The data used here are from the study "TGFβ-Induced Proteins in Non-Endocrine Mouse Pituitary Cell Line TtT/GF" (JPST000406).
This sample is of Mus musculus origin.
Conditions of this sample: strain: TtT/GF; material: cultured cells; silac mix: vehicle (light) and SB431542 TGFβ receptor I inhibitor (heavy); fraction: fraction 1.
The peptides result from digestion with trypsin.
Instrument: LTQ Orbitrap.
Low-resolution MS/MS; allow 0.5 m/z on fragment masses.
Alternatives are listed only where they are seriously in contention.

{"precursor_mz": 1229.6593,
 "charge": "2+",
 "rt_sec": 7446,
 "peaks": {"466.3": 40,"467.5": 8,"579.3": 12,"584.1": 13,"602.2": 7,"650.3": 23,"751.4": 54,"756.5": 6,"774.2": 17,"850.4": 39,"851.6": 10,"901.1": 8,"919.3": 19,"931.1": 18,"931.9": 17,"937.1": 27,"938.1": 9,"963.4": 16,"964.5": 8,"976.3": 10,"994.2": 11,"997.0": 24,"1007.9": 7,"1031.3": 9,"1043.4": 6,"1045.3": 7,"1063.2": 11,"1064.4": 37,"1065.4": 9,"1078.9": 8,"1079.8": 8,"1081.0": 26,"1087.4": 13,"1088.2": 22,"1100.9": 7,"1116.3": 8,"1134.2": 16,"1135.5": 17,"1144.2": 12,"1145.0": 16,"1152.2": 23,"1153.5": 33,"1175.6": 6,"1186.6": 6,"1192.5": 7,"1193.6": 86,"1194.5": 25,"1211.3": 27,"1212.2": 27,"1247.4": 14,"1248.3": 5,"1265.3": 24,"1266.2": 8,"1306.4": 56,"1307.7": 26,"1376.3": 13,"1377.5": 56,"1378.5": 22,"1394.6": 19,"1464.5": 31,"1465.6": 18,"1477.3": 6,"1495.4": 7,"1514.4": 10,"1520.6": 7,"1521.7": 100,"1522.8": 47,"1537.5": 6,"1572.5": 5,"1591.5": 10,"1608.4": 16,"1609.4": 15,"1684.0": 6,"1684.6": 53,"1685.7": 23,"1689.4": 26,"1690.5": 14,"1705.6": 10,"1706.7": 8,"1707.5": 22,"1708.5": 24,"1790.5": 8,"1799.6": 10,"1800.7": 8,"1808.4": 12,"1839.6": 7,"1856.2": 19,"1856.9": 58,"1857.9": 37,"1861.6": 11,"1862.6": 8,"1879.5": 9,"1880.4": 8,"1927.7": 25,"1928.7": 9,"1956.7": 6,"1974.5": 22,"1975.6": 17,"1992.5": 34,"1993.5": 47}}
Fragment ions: 466.3: y4+ | 579.3: y5+ | 584.1: b7-H2O+ | 602.2: b7+ | 650.3: y6+ | 751.4: y7+ | 774.2: b9+ | 850.4: y8+ | 851.6: y8+ 13C | 937.1: b10+ | 938.1: b10+ 13C | 963.4: y9+ | 964.5: y9+ 13C | 976.3: b11-H2O+ | 994.2: b11+ | 1007.9: y20++ | 1043.4: y21++ | 1063.2: b12-H2O+ | 1064.4: y10+ | 1065.4: y10+ 13C | 1081.0: b12+ | 1100.9: y22++ | 1134.2: b13-H2O+ | 1152.2: b13+ | 1175.6: y11-H2O+ | 1193.6: y11+ | 1194.5: y11+ 13C | 1247.4: b14-H2O+ | 1248.3: b14-H2O+ 13C | 1265.3: b14+ | 1266.2: b14+ 13C | 1306.4: y12+ | 1376.3: b15-H2O+ | 1377.5: y13+ | 1378.5: y13+ 13C | 1464.5: y14+ | 1465.6: y14+ 13C | 1477.3: b16-H2O+ | 1495.4: b16+ | 1521.7: y15+ | 1522.8: y15+ 13C | 1608.4: b17+ | 1609.4: b17+ 13C | 1684.6: y16+ | 1685.7: y16+ 13C | 1689.4: b18-H2O+ | 1690.5: b18-H2O+ 13C | 1707.5: b18+ | 1708.5: b18+ 13C | 1790.5: b19-H2O+ | 1799.6: y17+ | 1800.7: y17+ 13C | 1808.4: b19+ | 1839.6: y18-NH3+ | 1856.9: y18+ | 1857.9: y18+ 13C | 1861.6: b20-H2O+ | 1862.6: b20-H2O+ 13C | 1879.5: b20+ | 1880.4: b20+ 13C | 1927.7: y19+ | 1928.7: y19+ 13C | 1992.5: b21+ | 1993.5: b21+ 13C
Best match: AVSDASAGDYGSAIETLVTAISLIK[Label:13C(6)] (99%)
Modified residues: a heavy SILAC label on K25
Bonds covered: 19 of 24
Neutral mass: 2457.304 Da
Order not fixed by the main ion series: A1-S3, S22-K25